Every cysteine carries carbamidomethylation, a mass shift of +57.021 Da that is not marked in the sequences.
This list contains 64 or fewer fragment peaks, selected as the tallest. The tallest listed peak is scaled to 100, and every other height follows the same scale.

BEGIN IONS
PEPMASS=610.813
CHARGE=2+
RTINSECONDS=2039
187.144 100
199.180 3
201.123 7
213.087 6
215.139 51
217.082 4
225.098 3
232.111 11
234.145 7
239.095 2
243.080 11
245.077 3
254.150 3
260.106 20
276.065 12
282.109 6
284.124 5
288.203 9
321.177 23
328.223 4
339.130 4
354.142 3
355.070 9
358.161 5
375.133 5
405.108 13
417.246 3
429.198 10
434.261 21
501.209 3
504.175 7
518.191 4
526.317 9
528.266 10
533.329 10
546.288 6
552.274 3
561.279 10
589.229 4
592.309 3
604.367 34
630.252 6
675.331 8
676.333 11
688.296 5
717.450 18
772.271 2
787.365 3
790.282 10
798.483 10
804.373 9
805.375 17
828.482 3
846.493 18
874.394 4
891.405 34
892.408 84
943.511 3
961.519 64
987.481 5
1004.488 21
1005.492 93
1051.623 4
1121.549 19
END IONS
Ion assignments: 234.145 (y2); 321.177 (y3); 434.261 (y4); 533.329 (y5); 604.367 (y6); 717.450 (y7); 846.493 (y8); 961.519 (y9); 1121.549 (y10); 561.279 (y10++); 260.106 (b2); 375.133 (b3); 504.175 (b4); 688.296 (b6); 787.365 (b7); 987.481 (b9); 828.482 (y8-H2O); 943.511 (y9-H2O); 552.274 (y10-H2O++); 232.111 (a2); 358.161 (internal-DEI); 405.108 (internal-CDE); 429.198 (internal-DEIA); 518.191 (internal-CDEI)
Ranked matches:
1. VCDEIAVISSK	firm
Mods: only the fixed ones | Formula: C51H89N13O19S | Monoisotopic mass: 1219.6118 Da | Intensity explained: 35% | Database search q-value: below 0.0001 | Protein's organism: Chaetomium thermophilum | Residues the ladder does not order: S10-K11
Probable second peptide in the scan: TLLSEEEEIR, charge 2, m/z 609.81; its peaks: 215.139 (b2); 288.203 (y2); 328.223 (b3); 417.246 (y3); 546.288 (y4); 675.331 (y5); 804.373 (y6); 891.405 (y7); 1004.488 (y8)

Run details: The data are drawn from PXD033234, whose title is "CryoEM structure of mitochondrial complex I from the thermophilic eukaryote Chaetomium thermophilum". This sample is of Thermochaetoides thermophila origin. Conditions of this sample: material: purified mitochondrial complex I. Digestion enzyme: trypsin. Fragmentation was carried out by HCD, with Orbitrap Fusion Lumos as the instrument.